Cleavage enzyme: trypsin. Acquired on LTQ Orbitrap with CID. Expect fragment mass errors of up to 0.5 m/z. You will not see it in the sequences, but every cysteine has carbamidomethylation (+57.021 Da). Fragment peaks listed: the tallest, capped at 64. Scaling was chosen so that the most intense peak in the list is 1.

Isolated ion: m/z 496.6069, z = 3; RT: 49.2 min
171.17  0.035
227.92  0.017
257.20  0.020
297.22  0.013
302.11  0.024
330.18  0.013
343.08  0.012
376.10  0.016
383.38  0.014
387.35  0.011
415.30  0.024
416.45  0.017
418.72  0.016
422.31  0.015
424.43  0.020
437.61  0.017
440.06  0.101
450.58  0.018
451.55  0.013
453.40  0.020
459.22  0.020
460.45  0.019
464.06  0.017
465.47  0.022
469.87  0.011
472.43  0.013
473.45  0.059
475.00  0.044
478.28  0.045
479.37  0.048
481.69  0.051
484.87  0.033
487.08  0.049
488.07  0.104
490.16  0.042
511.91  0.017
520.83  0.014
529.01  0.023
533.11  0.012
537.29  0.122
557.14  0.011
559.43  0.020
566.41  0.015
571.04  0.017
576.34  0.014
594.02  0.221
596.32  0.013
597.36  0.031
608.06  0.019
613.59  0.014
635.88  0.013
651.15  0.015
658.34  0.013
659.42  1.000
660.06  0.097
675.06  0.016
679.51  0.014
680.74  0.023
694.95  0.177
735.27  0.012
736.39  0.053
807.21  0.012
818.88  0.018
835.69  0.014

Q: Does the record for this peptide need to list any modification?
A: No, there is none to report.

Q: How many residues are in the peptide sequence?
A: The peptide has 15 residues.

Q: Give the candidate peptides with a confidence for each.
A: VAMIQAGSGAADRLK, 99%

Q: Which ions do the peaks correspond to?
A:
ion	m/z
y10^2	473.45
y12^2	594.02
y13^2	659.42
y13^3	440.06
y14^2	694.95
b2	171.17
b3	302.11
b4	415.30
b11^2	479.37
b6-NH3	597.36

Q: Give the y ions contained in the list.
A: y10, y12, y13 and y14.

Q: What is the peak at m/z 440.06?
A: The annotation at m/z 440.06 is y13^3, which stands for the last 13 residues (MIQAGSGAADRLK), charge 3+.

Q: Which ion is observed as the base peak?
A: The peak at m/z 659.42 is the ion y13^2, which here means the last 13 residues (MIQAGSGAADRLK), charge 2+.

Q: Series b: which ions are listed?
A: b2, b3, b4 and b11.